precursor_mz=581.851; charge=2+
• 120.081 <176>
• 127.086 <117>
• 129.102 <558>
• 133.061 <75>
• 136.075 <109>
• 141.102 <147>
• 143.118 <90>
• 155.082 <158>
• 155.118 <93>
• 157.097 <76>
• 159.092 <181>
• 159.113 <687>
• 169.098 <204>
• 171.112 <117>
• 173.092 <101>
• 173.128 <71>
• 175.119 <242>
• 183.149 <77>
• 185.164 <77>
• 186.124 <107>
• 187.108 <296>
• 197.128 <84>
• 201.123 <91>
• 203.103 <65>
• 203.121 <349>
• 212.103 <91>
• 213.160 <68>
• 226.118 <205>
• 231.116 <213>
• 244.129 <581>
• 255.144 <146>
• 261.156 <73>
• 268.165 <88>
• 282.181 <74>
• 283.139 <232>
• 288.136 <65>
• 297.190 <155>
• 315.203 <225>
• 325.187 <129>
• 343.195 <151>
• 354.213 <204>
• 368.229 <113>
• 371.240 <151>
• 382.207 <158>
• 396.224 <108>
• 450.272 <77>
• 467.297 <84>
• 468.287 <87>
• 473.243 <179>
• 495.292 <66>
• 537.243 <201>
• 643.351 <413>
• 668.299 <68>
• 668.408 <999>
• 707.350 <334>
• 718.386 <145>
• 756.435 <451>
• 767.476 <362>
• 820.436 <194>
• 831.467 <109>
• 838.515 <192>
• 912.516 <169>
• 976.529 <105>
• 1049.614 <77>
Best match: LGGPAVSPLPVR
Conf.: high, 99%
Calculated mass: 1161.6870 Da
Cleavages seen: 8 of 11
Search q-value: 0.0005
Species: Mus musculus
Residues the ladder does not order: S7-L9, P10-V11
Explained peaks:
• 120.081 <176> [unknown]
• 127.086 <117> [unknown]
• 129.102 <558> [unknown]
• 133.061 <75> [unknown]
• 136.075 <109> [unknown]
• 141.102 <147> [unknown]
• 143.118 <90> [a2]
• 155.082 <158> [unknown]
• 155.118 <93> [unknown]
• 157.097 <76> [unknown]
• 159.092 <181> [unknown]
• 159.113 <687> [unknown]
• 169.098 <204> [unknown]
• 171.112 <117> [b2]
• 173.092 <101> [unknown]
• 173.128 <71> [unknown]
• 175.119 <242> [y1]
• 183.149 <77> [unknown]
• 185.164 <77> [unknown]
• 186.124 <107> [unknown]
• 187.108 <296> [unknown]
• 197.128 <84> [unknown]
• 201.123 <91> [unknown]
• 203.103 <65> [unknown]
• 203.121 <349> [unknown]
• 212.103 <91> [GGP internal]
• 213.160 <68> [unknown]
• 226.118 <205> [GPA internal]
• 231.116 <213> [unknown]
• 244.129 <581> [unknown]
• 255.144 <146> [unknown]
• 261.156 <73> [unknown]
• 268.165 <88> [PAV internal]
• 282.181 <74> [unknown]
• 283.139 <232> [GGPA internal]
• 288.136 <65> [unknown]
• 297.190 <155> [a4]
• 315.203 <225> [unknown]
• 325.187 <129> [b4]
• 343.195 <151> [unknown]
• 354.213 <204> [y3-NH3]
• 368.229 <113> [a5]
• 371.240 <151> [y3]
• 382.207 <158> [unknown]
• 396.224 <108> [b5]
• 450.272 <77> [unknown]
• 467.297 <84> [y4-NH3]
• 468.287 <87> [y9^2+]
• 473.243 <179> [unknown]
• 495.292 <66> [b6]
• 537.243 <201> [unknown]
• 643.351 <413> [unknown]
• 668.299 <68> [unknown]
• 668.408 <999> [y6]
• 707.350 <334> [unknown]
• 718.386 <145> [unknown]
• 756.435 <451> [unknown]
• 767.476 <362> [y7]
• 820.436 <194> [unknown]
• 831.467 <109> [unknown]
• 838.515 <192> [y8]
• 912.516 <169> [unknown]
• 976.529 <105> [unknown]
• 1049.614 <77> [y11]

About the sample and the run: Organism(s): Mus musculus. Sample conditions: material: kidney mitochondrial membranes; genotype: Ndufs4 knockout (-/-); health: Leigh syndrome model; time: age 4-5 weeks. Protease for the digest: trypsin. Tandem mass spectra were obtained on Q Exactive HF by means of HCD fragmentation.